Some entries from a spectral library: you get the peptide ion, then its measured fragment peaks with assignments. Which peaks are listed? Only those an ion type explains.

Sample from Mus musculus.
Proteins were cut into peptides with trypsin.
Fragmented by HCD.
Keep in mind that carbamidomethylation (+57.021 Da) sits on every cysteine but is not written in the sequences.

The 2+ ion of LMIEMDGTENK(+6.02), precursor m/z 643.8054
102.055/5 "E immonium"
104.053/11 "M immonium"
135.122/19 "y1-H2O"
153.133/6 "y1"
215.139/17 "internal-IE-CO"
217.137/100 "a2"
243.134/20 "internal-IE"
245.132/55 "b2"
267.176/15 "y2"
378.207/8 "y3-H2O"
396.217/6 "y3"
536.277/5 "y5-H2O"
554.287/25 "y5"
669.313/13 "y6"
800.355/29 "y7"
911.385/10 "y8-H2O"
929.396/29 "y8"
1042.481/30 "y9"
Certainty: high

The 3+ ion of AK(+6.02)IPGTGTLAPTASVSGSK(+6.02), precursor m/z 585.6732
135.122/61 "y1-H2O"
153.133/10 "y1"
171.113/18 "internal-PT-CO"
199.108/14 "internal-PT"
206.159/32 "b2"
301.232/11 "b3-H2O"
319.243/17 "b3"
384.218/33 "y4"
420.231/76 "y9++"
527.282/11 "internal-PGTGTL"
570.320/31 "y6"
641.355/43 "y7"
714.421/14 "b8-H2O"
732.433/27 "b8"
742.402/38 "y8"
821.445/18 "y9-H2O"
839.456/100 "y9"
845.518/15 "b9"
910.495/14 "y10"
916.558/13 "b10"
Certainty: high